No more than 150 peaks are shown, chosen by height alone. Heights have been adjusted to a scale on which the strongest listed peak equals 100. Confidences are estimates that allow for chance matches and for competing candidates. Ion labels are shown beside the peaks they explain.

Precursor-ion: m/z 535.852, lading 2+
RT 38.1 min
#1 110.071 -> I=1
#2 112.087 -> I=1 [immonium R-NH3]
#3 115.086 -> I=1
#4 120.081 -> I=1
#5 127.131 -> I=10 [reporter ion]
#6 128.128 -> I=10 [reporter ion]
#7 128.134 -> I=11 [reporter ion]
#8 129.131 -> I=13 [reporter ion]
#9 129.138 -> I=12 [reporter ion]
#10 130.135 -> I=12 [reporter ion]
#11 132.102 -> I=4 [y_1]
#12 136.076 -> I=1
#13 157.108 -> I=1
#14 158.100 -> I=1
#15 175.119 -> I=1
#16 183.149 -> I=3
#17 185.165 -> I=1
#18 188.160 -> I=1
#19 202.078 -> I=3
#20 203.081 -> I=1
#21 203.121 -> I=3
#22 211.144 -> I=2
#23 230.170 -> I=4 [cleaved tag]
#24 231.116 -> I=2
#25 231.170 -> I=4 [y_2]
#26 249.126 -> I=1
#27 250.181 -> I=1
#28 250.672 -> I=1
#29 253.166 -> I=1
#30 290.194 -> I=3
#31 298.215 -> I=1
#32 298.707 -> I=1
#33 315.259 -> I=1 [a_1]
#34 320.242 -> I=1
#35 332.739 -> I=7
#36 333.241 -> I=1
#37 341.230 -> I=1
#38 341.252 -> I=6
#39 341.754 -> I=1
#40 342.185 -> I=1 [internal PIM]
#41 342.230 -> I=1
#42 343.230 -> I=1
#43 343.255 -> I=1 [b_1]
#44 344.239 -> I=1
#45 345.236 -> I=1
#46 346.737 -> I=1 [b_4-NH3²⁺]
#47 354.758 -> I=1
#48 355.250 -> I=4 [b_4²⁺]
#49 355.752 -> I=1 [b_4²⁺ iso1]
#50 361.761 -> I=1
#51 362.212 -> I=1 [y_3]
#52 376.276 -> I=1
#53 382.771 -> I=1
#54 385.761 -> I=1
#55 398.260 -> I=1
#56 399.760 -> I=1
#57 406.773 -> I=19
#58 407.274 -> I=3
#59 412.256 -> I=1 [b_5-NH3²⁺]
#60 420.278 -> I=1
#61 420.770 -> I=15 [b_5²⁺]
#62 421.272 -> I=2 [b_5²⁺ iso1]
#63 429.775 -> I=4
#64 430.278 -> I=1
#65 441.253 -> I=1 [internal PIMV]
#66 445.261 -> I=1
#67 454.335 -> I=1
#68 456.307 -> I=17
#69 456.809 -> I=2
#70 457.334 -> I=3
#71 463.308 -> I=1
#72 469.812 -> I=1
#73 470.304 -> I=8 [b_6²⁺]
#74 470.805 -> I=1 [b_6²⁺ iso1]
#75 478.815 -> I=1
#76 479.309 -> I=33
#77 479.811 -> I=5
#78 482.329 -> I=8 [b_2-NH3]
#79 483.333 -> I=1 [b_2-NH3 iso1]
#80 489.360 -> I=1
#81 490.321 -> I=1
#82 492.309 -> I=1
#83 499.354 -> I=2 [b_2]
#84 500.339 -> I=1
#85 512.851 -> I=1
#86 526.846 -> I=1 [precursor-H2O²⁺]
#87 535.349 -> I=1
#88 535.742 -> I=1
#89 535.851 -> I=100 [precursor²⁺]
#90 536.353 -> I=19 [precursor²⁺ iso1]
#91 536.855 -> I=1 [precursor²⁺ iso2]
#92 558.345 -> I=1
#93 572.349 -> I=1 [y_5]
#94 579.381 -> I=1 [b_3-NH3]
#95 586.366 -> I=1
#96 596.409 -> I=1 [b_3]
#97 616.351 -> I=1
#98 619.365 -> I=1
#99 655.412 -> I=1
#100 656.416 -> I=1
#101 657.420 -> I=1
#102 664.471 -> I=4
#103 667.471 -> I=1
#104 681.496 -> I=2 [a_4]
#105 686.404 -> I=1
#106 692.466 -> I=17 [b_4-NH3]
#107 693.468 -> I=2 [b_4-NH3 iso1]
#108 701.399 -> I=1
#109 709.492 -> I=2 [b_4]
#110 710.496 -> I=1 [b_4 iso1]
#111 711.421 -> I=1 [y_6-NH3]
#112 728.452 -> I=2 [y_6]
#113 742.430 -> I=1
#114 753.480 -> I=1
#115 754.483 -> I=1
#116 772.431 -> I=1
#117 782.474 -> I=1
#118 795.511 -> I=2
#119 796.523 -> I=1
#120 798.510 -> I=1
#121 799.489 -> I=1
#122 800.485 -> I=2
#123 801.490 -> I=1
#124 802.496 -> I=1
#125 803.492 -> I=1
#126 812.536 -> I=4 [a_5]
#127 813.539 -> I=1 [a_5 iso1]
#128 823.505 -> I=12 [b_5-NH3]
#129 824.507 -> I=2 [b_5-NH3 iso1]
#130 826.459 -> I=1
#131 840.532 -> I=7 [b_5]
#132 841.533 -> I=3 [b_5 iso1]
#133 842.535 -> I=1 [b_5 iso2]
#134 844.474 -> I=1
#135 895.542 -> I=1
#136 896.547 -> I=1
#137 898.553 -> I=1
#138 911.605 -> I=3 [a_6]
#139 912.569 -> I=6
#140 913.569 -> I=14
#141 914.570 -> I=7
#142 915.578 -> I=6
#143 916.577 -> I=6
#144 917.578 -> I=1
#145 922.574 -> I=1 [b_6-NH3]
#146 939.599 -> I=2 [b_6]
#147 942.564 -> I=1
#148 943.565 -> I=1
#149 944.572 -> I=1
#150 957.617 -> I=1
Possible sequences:
  (+229.16)-LRPIMVL, 90%
Molecular formula: C47[13C]4H92N11[15N]O10S
Matched intensity: 60%
Bonds covered: 6 of 6
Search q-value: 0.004
Observed mass: 1069.689 Da
Specificity: one end was not made by the enzyme
Order not shown by the fragments: none

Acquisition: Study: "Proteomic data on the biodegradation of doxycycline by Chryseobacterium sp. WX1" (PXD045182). The sample was sourced from Chryseobacterium sp. P567. Experimental condition: strain: WX1; material: cells; time: 24 h; medium: doxycycline degradation medium. Cleaved with trypsin. Spectra were recorded on Orbitrap Exploris 480 using HCD fragmentation.